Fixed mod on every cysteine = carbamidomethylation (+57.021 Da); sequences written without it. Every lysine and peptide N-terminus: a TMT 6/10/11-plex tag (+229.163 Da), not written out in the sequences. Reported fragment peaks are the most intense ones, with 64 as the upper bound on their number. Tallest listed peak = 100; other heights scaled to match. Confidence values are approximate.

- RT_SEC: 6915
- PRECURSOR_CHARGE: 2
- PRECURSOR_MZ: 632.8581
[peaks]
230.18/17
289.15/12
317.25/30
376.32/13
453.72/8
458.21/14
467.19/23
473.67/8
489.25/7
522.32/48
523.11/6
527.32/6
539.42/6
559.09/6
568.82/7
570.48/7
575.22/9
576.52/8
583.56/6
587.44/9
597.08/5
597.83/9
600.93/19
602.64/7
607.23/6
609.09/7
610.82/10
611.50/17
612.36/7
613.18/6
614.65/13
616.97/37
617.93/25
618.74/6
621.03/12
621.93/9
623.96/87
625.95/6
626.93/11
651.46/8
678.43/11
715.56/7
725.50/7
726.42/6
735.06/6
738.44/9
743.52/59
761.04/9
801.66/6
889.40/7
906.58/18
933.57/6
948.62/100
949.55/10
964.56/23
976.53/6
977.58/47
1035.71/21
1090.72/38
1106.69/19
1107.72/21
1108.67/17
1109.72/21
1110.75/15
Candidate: SPLSEYALR
Reliability: 0.99
Chemical formula: C54[13C]4H94N13[15N]O17 | Explained intensity: 47% | Bond coverage: 7 of 8 | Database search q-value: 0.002 | Source protein: Small ribosomal subunit protein mS33 (Mrps33, Q9D2R8) | Protein positions: 2-10 | Taxon: Mus musculus | Residues the ladder does not order: P2-L3
Identified fragments: 948.62 y8, 623.96 prec-H2O²⁺, 743.52 b5, 522.32 y4, 977.58 b7, 1090.72 b8, 317.25 b1, 906.58 b6, 289.15 a1, 949.55 y8 iso1, 738.44 y6, 651.46 y5, 725.50 b5-H2O, 715.56 a5, 527.32 b3

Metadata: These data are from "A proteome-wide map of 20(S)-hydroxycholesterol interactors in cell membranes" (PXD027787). The sample analysed here came from Mus musculus. Sample details: strain: NIH3T3; material: cell lysate; extract: biotinylated 20(S)-hydroxycholesterol probe pulldown; method: TMT10plex labelling, real-time search. Digestion protease: trypsin. Fragment ions were generated by CID. Low-resolution MS/MS; allow 0.5 m/z on fragment masses.